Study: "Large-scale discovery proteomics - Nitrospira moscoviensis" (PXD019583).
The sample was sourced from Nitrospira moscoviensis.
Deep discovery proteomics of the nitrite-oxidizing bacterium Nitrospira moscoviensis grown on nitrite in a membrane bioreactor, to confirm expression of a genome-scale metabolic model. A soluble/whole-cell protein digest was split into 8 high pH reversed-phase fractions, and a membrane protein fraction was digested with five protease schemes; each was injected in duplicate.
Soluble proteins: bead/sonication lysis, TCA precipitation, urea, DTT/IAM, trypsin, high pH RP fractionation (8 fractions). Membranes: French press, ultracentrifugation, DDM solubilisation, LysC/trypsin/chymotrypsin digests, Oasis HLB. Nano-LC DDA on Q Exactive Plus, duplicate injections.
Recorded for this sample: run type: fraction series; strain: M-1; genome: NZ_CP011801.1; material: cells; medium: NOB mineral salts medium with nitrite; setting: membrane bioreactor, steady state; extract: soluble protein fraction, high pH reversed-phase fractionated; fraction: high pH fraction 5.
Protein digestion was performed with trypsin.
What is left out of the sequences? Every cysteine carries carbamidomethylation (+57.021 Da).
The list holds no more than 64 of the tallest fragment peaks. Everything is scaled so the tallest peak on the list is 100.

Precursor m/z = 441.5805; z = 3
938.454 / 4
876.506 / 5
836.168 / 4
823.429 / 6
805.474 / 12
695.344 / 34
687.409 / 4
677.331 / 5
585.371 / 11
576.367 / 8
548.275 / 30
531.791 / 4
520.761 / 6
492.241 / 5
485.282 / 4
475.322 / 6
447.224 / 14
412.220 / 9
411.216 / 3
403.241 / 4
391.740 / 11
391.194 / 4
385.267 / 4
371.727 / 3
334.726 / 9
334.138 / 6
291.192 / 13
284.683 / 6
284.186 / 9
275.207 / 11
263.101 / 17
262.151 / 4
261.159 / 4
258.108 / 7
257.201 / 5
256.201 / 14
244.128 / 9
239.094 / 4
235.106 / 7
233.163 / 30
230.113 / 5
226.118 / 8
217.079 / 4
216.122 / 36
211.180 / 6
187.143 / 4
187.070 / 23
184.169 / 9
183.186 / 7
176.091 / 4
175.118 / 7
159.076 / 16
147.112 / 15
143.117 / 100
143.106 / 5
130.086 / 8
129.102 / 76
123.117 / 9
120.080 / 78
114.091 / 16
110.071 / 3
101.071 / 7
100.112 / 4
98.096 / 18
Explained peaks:
147.112	y_1 +K
275.207	y_2 +K
475.322	y_4 +SI
576.367	y_5 +T
805.474	y_7 +TQ
403.241	y_7^2
876.506	y_8 +A
531.791	y_10^2 +DA
261.159	b_2 +LF
447.224	b_4 +DA
129.102	y_1-H2O
130.086	y_1-NH3
233.163	a_2
226.118	int AAT-H2O
244.128	int AAT
258.108	int DAA
334.138	int FDA
101.071	immonium Q
120.080	immonium F
Candidate: LFDAATQTSIKK
Assignment confidence: 0.99
Chemical formula: C59H99N15O19
Precursor mass error: -3.4 ppm
Cleavages seen: 7 of 11
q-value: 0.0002
From protein: Transcription-repair-coupling factor (mfd, A0A0K2GJ73)
Position in protein: 214-225
Observed mass: 1321.720 Da